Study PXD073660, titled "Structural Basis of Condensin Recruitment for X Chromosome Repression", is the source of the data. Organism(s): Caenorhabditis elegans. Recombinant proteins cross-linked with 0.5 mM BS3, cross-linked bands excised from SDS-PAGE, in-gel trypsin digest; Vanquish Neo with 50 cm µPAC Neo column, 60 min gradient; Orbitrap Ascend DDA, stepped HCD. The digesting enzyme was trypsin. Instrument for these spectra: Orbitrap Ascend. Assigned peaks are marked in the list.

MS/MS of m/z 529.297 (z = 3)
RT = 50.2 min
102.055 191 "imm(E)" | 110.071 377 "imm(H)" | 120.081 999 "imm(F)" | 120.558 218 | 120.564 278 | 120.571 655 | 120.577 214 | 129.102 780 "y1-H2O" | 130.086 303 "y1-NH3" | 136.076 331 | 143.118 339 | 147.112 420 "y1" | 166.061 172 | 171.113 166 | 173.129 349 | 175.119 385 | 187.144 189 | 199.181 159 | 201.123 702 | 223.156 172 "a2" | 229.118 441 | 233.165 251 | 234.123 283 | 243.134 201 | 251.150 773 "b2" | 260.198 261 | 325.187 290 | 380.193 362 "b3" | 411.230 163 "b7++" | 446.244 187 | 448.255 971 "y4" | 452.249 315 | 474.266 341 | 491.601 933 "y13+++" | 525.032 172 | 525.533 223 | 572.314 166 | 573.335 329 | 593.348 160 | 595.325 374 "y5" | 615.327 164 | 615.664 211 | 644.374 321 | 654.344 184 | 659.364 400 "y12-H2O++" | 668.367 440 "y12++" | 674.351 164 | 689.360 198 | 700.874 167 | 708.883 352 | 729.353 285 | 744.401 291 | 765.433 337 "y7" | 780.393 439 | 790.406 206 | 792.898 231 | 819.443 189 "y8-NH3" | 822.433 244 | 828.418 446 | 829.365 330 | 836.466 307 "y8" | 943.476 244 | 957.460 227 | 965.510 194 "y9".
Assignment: LHELKEAGLFPGFK
Probability correct: 99%
Also possible: none in contention
Mods: none | Molecular formula: C76H116N18O19 | Calculated mass: 1584.8664 Da | Matched intensity: 41% | Species: Caenorhabditis elegans | Residues whose order the peaks leave open: L4-K5, G8-L9, P11-F13